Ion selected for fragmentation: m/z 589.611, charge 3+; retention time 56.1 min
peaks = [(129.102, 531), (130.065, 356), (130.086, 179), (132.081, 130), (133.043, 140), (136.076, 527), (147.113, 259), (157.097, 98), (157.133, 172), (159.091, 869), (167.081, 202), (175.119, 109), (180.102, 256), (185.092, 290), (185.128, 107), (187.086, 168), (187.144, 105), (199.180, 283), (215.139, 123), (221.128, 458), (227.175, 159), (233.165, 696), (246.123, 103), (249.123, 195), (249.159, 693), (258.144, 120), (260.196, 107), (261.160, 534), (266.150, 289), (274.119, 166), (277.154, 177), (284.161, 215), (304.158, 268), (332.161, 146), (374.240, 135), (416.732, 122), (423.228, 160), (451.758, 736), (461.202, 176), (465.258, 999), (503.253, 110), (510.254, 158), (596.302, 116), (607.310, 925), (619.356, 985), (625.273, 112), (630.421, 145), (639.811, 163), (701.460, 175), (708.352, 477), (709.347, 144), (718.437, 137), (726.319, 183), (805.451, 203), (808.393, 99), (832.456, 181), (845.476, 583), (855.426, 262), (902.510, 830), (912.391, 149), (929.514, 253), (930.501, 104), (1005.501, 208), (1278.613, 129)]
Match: WDHSVTWFTPSFEK [99%]
Molecular formula: C85H111N19O23
Monoisotopic mass: 1765.8100 Da
Matched intensity: 28%
Bonds covered: 8 of 13
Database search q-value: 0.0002
Protein's organism: Psylliodes chrysocephalus
Precursor neutral mass: 1765.811 Da
Assignments:
ion	m/z
y1	147.113
y3	423.228
y4	510.254
y5	607.310
y5^2	304.158
y6	708.352
y7	855.426
b5	625.273
b6	726.319
b7	912.391
y1-18	129.102
y1-17	130.086
y2-18	258.144
a2	274.119
int. PSF	332.161
int. PSFE	461.202
imm(W)	159.091

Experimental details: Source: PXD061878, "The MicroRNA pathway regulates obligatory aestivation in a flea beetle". Organism of origin: Psylliodes chrysocephalus. Sample details: material: whole body, adult females (pool of 4). The digest was prepared with trypsin. Setup: Q Exactive, HCD.